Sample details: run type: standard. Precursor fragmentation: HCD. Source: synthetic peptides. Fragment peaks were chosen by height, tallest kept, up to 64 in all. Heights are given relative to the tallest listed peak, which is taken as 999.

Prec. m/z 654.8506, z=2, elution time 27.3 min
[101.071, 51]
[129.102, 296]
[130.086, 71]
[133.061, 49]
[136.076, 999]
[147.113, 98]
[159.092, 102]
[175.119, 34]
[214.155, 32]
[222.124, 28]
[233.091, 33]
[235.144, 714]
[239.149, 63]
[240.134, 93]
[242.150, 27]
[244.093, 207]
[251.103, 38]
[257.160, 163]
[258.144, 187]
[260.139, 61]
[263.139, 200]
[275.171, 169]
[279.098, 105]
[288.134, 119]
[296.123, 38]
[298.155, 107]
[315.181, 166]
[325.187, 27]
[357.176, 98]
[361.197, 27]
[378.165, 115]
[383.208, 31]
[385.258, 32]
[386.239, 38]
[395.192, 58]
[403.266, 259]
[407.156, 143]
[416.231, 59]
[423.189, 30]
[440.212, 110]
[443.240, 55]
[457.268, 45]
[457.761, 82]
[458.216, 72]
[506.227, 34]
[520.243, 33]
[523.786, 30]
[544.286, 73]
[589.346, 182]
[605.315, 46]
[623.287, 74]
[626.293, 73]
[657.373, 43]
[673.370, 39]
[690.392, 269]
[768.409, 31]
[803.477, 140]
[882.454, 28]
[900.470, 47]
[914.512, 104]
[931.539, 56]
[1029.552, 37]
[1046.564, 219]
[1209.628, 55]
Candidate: VYDQLTWKQK
Reliability: 99%
Formula: C61H93N15O17
Calculated mass: 1307.6874 Da
Mass error: -0.6 ppm
Backbone bonds with an ion: 9 of 9
Order taken from the database: none
Identified fragments: {"101.071": "immonium Q", "129.102": "y1-H2O+", "130.086": "y1-NH3+", "136.076": "immonium Y", "147.113": "y1+", "159.092": "immonium W", "214.155": "int QL-CO", "235.144": "a2+", "242.150": "int QL", "244.093": "int DQ", "251.103": "int YD-CO", "257.160": "y2-H2O+", "258.144": "y2-NH3+", "260.139": "int TW-CO", "263.139": "b2+", "275.171": "y2+", "279.098": "int YD", "288.134": "int TW", "315.181": "int WK", "357.176": "int DQL", "378.165": "b3+", "385.258": "y3-H2O+", "386.239": "y3-NH3+", "403.266": "y3+", "407.156": "int YDQ", "416.231": "int TWK", "443.240": "int WKQ", "457.268": "y7-H2O++", "457.761": "y7-NH3++", "506.227": "b4+", "520.243": "int YDQL", "523.786": "y8++", "544.286": "int TWKQ", "589.346": "y4+", "605.315": "y9++", "673.370": "y5-NH3+", "690.392": "y5+", "803.477": "y6+", "914.512": "y7-NH3+", "931.539": "y7+", "1046.564": "y8+", "1209.628": "y9+"}